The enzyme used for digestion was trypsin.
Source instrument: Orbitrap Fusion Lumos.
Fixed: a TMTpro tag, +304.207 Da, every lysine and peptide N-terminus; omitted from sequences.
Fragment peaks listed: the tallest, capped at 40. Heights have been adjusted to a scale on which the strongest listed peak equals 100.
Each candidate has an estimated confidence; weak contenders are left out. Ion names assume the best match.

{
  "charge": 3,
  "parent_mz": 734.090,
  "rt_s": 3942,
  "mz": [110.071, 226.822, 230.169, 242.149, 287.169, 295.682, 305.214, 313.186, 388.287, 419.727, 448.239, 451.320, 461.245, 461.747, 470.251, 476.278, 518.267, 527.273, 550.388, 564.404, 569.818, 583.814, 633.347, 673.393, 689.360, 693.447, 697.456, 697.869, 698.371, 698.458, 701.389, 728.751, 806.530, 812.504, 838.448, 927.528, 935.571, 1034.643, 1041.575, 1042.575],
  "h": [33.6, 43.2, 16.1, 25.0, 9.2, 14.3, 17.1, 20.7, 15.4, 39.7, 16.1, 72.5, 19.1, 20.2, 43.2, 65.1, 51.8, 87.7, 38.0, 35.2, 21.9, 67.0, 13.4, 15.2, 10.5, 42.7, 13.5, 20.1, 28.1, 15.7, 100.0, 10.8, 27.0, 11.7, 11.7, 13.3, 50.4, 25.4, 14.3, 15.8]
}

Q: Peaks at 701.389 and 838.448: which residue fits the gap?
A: The spacing of 137.059 matches histidine (H), whose residue mass is 137.059.

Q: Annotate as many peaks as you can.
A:
y2 564.404
y3 693.447
y4 806.530
y5 935.571
y6 1034.643
b2 476.278
b4 701.389
b5 838.448
b5^2+ 419.727
b6^2+ 470.251
b7^2+ 527.273
b8^2+ 583.814
b9^2+ 633.347
b10^2+ 697.869
y9-NH3^2+ 673.393
b6-H2O^2+ 461.245
b7-H2O^2+ 518.267
b10-NH3^2+ 689.360
immonium H 110.071
tag ion 305.214
b6-H2O^2+ M+1 461.747
b10^2+ M+1 698.371

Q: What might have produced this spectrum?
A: GNPQHTNLVEIEKI
Confidence in the match: confident, 99%
Also possible: none close

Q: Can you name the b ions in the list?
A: b2, b4, b5, b6, b7, b8, b9 and b10.

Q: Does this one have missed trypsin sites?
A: 1 skipped, after K13.

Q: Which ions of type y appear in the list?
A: y2, y3, y4, y5 and y6.

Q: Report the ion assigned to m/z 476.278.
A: The peak at m/z 476.278 comes from b2, that is, the first 2 residues (GN), charge 1+.